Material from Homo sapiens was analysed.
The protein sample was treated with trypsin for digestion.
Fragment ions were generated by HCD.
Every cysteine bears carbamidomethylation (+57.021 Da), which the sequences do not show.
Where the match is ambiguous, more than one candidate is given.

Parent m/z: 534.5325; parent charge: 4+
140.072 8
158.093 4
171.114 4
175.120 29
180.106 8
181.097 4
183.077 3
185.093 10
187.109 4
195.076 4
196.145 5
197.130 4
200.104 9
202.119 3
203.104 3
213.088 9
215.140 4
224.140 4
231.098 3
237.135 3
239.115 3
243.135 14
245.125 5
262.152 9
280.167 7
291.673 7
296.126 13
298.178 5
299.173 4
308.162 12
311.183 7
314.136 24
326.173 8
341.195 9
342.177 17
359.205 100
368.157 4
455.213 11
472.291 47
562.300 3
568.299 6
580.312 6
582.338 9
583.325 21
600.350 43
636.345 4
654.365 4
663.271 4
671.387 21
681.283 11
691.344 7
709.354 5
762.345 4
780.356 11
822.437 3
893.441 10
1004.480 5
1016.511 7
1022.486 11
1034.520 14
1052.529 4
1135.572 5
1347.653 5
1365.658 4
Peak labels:
- 175.12: y1
- 262.15: y2
- 359.21: y3
- 180.11: y3²⁺
- 472.29: y4
- 600.35: y5
- 671.39: y6
- 231.10: b2
- 822.44: b7
- 1052.53: b9
- 1365.66: b12
- 158.09: y1-NH3
- 245.13: y2-NH3
- 341.20: y3-H2O
- 342.18: y3-NH3
- 582.34: y5-H2O
- 583.33: y5-NH3
- 291.67: y5-H2O²⁺
- 654.37: y6-NH3
- 213.09: b2-H2O
- 326.17: b3-H2O
- 455.21: b4-H2O
- 568.30: b5-H2O
- 1034.52: b9-H2O
- 1347.65: b12-H2O
- 203.10: a2
- 171.11: int. VA
- 185.09: int. PS
- 197.13: int. TI-H2O
- 200.10: int. AQ
- 215.14: int. TI
- 237.14: int. VH
- 239.12: int. HT
- 243.14: int. IE
- 280.17: int. LPS-H2O
- 296.13: int. PTD-H2O
- 298.18: int. LPS
- 299.17: int. VAQ
- 314.14: int. PTD
- 368.16: int. HTE
Match: ETIELVHTEPTDVAQLPSR, near certain, 99%
Molecular formula: C92H151N25O33 | Precursor neutral mass: 2134.101 Da